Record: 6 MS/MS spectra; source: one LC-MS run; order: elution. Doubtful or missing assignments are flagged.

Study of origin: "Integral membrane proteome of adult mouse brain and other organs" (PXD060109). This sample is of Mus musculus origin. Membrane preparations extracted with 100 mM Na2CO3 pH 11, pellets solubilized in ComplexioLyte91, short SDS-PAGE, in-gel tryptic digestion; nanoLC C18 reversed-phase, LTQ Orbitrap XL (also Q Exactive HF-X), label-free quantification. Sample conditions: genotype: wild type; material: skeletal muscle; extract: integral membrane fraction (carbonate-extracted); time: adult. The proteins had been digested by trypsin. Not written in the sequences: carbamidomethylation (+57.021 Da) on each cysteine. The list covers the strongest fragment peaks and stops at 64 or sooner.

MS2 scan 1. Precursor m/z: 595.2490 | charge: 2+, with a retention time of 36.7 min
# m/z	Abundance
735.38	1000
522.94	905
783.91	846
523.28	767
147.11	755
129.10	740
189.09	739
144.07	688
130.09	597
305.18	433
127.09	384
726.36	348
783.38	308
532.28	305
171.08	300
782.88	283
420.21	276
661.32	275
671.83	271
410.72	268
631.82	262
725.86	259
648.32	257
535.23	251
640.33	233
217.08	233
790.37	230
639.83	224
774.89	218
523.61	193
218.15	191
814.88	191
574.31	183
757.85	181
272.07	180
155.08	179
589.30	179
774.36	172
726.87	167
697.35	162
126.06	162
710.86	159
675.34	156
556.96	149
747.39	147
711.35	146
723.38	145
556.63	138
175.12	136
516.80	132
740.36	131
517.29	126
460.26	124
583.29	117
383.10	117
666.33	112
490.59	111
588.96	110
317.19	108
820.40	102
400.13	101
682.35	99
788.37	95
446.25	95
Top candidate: CQ(-17.03)QEESQAAR
Est. probability: 30%
Alternative assignments: CQQ(-17.03)EESQAAR (confidence 10%); something unlisted (confidence 60%)
The peaks do not settle the modification site.
Fragment assignments (top candidate):
- 532.28: y(5)
- 661.32: y(6)
- 790.37: y(7)
- 272.07: b(2)
- 175.12: y(1)
- 383.10: b(3)-NH3
- 317.19: y(3)
- 400.13: b(3)

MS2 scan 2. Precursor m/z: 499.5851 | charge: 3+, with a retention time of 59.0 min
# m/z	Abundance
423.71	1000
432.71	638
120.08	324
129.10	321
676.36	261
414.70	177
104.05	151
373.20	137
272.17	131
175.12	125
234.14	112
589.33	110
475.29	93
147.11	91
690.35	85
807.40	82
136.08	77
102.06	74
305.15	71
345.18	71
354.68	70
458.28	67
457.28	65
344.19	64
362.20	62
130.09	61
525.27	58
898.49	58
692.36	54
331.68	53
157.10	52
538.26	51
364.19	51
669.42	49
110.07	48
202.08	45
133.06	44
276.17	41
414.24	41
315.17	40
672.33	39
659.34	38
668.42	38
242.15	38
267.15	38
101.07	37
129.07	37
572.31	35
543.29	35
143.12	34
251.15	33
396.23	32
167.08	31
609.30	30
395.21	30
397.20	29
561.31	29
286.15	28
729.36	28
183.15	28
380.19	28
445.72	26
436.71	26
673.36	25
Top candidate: (+27.99)-KKEFEMSNLQSK
Est. probability: 55%
Alternative assignments: K(+27.99)KEFEMSNLQSK (confidence 25%); KK(+27.99)EFEMSNLQSK (confidence 10%)
The peaks do not settle the modification site.
Fragment assignments (top candidate):
- 120.08: F immonium
- 129.10: a(1)
- 676.36: y(6)
- 104.05: M immonium
- 234.14: y(2)
- 589.33: y(5)
- 475.29: y(4)
- 147.11: y(1)
- 690.35: b(5)
- 807.40: y(7)
- 102.06: E immonium
- 345.18: y(3)-NH3
- 457.28: y(4)-H2O
- 344.19: y(3)-H2O
- 362.20: y(3)
- 130.09: y(1)-NH3
- 157.10: b(1)
- 414.24: b(3)
- 315.17: int SNL
- 672.33: b(5)-H2O
- 659.34: y(6)-NH3
- 101.07: Q immonium
- 572.31: y(5)-NH3
- 543.29: b(4)-H2O
- 396.23: b(3)-H2O
- 561.31: b(4)

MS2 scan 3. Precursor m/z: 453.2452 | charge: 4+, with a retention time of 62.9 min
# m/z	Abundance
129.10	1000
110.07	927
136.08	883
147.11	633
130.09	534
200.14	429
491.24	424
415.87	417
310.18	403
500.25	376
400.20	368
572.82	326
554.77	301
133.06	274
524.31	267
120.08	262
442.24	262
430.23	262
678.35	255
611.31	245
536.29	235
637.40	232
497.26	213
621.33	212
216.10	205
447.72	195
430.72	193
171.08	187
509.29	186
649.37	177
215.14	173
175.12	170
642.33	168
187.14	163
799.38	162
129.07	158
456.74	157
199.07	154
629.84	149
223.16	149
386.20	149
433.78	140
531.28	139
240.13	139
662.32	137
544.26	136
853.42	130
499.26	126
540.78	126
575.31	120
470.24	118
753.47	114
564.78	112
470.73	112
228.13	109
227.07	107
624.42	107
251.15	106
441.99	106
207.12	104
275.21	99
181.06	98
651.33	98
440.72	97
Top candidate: NTSSNRPLS(-18.01)PHLTIYK
Est. probability: 15%
Alternative assignments: NTSS(-18.01)NRPLSPHLTIYK (confidence 10%); NTS(-18.01)SNRPLSPHLTIYK (confidence 10%); something unlisted (confidence 65%)
The peaks do not settle the modification site.
Fragment assignments (top candidate):
- 129.10: y(1)-H2O
- 110.07: H immonium
- 136.08: Y immonium
- 147.11: y(1)
- 130.09: y(1)-NH3
- 310.18: y(2)
- 524.31: y(4)
- 637.40: y(5)
- 216.10: b(2)
- 199.07: b(2)-NH3
- 853.42: b(8)-NH3
- 470.24: b(9)^2+

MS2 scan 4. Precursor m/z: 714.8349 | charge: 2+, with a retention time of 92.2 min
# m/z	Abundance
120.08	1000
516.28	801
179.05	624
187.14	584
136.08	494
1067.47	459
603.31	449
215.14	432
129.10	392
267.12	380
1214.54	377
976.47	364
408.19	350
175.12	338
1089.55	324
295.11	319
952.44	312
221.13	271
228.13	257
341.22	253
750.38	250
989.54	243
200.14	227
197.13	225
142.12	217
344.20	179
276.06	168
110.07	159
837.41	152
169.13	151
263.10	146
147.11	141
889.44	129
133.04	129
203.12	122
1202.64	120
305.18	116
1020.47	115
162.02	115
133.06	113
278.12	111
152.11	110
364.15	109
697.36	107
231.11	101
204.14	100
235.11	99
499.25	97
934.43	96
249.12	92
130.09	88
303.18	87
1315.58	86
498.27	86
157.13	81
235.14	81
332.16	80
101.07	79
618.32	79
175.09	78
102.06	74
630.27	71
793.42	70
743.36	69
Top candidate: LTFDS(+27.99)SFSPNTGK
Est. probability: 90%
Precursor mass error: -1.1 ppm
Cleavages seen: 11 of 12
From protein: Non-selective voltage-gated ion channel VDAC1 (Vdac1, Q60932)
Order not fixed by the main ion series: P9-N10
Fragment assignments:
- 120.08: F immonium
- 516.28: y(5)
- 187.14: a(2)
- 1067.47: y(10)
- 603.31: y(6)
- 215.14: b(2)
- 129.10: y(1)-H2O
- 1214.54: y(11)
- 952.44: y(9)
- 221.13: int TF-CO
- 750.38: y(7)
- 197.13: b(2)-H2O
- 344.20: b(3)-H2O
- 837.41: y(8)
- 263.10: int FD
- 147.11: y(1)
- 305.18: y(3)
- 364.15: int TFD
- 231.11: int TF-H2O
- 204.14: y(2)
- 235.11: int SF
- 499.25: y(5)-NH3
- 934.43: y(9)-H2O
- 249.12: int TF
- 130.09: y(1)-NH3
- 1315.58: y(12)
- 498.27: y(5)-H2O
- 332.16: int FSP

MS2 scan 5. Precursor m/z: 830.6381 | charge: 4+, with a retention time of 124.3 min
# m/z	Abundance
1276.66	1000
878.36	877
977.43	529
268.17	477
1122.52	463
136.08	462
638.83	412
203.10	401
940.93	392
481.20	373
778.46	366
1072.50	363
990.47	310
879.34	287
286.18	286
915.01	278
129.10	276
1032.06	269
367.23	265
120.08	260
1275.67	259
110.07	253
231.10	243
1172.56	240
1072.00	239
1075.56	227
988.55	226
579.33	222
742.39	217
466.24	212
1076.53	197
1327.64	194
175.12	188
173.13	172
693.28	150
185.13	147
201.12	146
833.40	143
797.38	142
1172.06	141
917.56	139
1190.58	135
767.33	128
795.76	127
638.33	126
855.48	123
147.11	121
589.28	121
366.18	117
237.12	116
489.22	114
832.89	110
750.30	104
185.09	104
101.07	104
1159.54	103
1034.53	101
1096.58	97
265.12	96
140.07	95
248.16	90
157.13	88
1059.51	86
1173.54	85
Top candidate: (+27.99)-SLHDPDGQVVTYVSEAHEHDGYLYLGSFR
Est. probability: 45%
Alternative assignments: S(+27.99)LHDPDGQVVTYVSEAHEHDGYLYLGSFR (confidence 30%); something unlisted (confidence 25%)
The peaks do not settle the modification site.
Fragment assignments (top candidate):
- 878.36: b(8)
- 977.43: b(9)
- 1122.52: y(19)^2+
- 136.08: Y immonium
- 940.93: y(16)^2+
- 481.20: b(4)
- 1072.50: y(18)^2+ isotope
- 990.47: y(17)^2+
- 120.08: F immonium
- 110.07: H immonium
- 1172.56: y(10)-H2O
- 1072.00: y(18)^2+
- 1075.56: y(9)
- 579.33: y(5)
- 742.39: y(6)
- 466.24: y(4)
- 1327.64: y(11)
- 175.12: y(1)
- 693.28: b(6)
- 201.12: a(2)
- 797.38: y(13)^2+
- 1172.06: y(20)^2+
- 1190.58: y(10)
- 855.48: y(7)
- 589.28: b(11)^2+
- 366.18: b(3)
- 237.12: int TY-CO
- 489.22: b(9)^2+
- 832.89: y(14)^2+
- 750.30: b(7)
- 101.07: Q immonium
- 1159.54: b(11)-H2O
- 265.12: int TY
- 1173.54: y(10)-NH3

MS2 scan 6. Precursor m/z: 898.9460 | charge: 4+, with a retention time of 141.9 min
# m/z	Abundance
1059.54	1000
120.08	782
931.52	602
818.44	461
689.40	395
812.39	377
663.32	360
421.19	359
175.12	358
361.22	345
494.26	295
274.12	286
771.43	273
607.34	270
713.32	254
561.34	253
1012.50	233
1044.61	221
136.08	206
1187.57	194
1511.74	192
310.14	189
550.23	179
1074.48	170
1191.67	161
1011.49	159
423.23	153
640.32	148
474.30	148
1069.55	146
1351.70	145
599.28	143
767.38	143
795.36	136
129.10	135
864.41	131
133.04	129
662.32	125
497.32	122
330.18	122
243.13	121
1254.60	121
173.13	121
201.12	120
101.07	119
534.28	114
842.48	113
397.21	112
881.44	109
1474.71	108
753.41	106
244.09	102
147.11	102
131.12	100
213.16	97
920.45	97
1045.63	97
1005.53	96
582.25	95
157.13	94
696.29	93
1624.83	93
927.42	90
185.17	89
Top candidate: LCFLEPTSNAQNVPPDLAICCFILEQSLSVR selected as M+1
Est. probability: 98%
Cleavages seen: 17 of 30
From protein: Ryanodine receptor 1 (Ryr1, E9PZQ0)
Order not fixed by the main ion series: L1-C2, P6-V13, P14-A18, S29-V30
Fragment assignments:
- 1059.54: y(18)^2+
- 120.08: F immonium
- 931.52: y(8)
- 818.44: y(7)
- 689.40: y(6)
- 663.32: b(5)
- 421.19: b(3)
- 175.12: y(1)
- 361.22: y(3)
- 494.26: int PPDLA
- 274.12: b(2)
- 607.34: int PPDLAI
- 561.34: y(5)
- 1044.61: y(9)
- 1511.74: y(12)
- 310.14: int PPD
- 550.23: int CFLE
- 1191.67: y(10)
- 423.23: int PPDL
- 474.30: y(4)
- 1351.70: y(11)
- 599.28: int PTSNAQ
- 133.04: C(cam) immonium
- 243.13: int LE
- 173.13: int SL-CO
- 201.12: int SL
- 101.07: Q immonium
- 534.28: b(4)
- 397.21: int PDLA
- 1474.71: b(13)
- 1624.83: y(13)